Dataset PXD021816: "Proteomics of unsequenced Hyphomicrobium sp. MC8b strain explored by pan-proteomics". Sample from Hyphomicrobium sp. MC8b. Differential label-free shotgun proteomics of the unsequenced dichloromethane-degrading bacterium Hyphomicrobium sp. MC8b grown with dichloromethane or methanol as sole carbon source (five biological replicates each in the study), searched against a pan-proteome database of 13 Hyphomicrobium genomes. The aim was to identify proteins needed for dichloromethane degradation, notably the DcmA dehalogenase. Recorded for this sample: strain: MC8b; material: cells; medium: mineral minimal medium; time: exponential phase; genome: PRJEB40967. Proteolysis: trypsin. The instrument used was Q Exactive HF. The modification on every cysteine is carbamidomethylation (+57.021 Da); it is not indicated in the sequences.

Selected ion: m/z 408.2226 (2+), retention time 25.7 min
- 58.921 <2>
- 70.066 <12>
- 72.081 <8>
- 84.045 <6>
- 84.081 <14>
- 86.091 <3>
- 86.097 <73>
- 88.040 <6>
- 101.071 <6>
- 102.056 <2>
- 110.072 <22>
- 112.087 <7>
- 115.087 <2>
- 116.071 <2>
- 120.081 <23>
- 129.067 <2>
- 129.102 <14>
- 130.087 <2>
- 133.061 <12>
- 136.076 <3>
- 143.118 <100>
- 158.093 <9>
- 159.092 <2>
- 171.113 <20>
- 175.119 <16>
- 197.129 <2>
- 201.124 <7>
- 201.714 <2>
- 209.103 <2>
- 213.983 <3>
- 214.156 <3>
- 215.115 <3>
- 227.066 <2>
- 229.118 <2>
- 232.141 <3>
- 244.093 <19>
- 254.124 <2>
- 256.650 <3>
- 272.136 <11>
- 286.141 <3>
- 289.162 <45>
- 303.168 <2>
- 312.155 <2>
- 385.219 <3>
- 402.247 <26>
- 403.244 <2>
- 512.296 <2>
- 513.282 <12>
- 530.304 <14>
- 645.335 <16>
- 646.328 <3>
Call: GLDQIGGR (99%)
Molecular formula: C33H58N12O12 | Mass error: +1.1 ppm | Explained intensity: 72% | Bonds covered: 6 of 7 | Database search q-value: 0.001 | Order not fixed by the main ion series: G1-L2
Ions assigned: 84.045 [imm(Q-17)] | 86.097 [imm(L/I)] | 88.040 [imm(D)] | 101.071 [imm(Q)] | 112.087 [imm(R-17)] | 143.118 [a2] | 158.093 [y1-17] | 171.113 [b2] | 175.119 [y1] | 201.124 [internal LD-28] | 215.115 [y2-17] | 229.118 [internal LD] | 232.141 [y2] | 244.093 [internal DQ] | 272.136 [y3-17] | 286.141 [b3] | 289.162 [y3] | 385.219 [y4-17] | 402.247 [y4] | 513.282 [y5-17] | 530.304 [y5] | 645.335 [y6]